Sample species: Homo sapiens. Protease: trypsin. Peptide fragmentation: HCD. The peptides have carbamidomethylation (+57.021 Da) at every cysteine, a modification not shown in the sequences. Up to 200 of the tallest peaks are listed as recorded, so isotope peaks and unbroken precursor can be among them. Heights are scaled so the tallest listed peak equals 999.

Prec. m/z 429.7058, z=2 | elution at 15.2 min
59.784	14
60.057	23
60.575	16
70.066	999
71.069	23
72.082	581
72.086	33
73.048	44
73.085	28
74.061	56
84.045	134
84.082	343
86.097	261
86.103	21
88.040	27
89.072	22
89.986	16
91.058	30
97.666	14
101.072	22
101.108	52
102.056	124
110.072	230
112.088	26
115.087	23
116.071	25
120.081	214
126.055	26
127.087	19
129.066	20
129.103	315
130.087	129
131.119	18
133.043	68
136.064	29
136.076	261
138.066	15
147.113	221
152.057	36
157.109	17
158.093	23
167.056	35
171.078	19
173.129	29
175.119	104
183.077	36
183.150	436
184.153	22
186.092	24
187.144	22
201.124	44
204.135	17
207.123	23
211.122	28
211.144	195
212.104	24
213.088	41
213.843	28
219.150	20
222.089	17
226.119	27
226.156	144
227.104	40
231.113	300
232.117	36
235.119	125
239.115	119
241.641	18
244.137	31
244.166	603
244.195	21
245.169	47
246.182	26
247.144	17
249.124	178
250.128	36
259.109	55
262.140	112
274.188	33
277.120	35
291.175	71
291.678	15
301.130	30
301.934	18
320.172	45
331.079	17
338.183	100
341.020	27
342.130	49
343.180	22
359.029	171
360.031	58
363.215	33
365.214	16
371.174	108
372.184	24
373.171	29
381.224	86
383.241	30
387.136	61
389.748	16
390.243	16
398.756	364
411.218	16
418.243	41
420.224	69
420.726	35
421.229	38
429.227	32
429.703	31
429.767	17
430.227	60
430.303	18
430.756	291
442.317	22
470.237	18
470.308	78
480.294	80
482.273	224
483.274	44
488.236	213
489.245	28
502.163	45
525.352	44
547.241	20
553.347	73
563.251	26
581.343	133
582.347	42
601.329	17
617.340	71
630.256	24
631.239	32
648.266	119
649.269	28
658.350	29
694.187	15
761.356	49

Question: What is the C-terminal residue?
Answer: K = lysine.

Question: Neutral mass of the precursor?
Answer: First m/z − 1.00728, then × 2: 857.397 Da.

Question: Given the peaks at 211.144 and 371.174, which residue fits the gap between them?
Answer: Difference 160.030, in line with cysteine (C) with carbamidomethylation (residue mass 160.031).

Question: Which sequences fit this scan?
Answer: PLCPEDK
Confidence: good
Competing matches: none found

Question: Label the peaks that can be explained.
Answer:
147.113	y1
262.140	y2
488.236	y4
648.266	y5
761.356	y6
211.144	b2
371.174	b3
129.103	y1-18
130.087	y1-17
373.171	y3-18
630.256	y5-18
631.239	y5-17
183.150	a2
343.180	a3
429.703	p(2+)
342.130	internal PED
387.136	internal CPE
502.163	internal CPED
70.066	Imm-P
84.045	Imm-E-18
84.082	Imm-K-17
86.097	Imm-L/I
88.040	Imm-D
101.108	Imm-K
102.056	Imm-E
133.043	Imm-C(cam)
71.069	Imm-P iso1
184.153	a2 iso1
649.269	y5 iso1

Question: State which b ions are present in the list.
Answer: b2 and b3.

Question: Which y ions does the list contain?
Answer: y1, y2, y4, y5 and y6.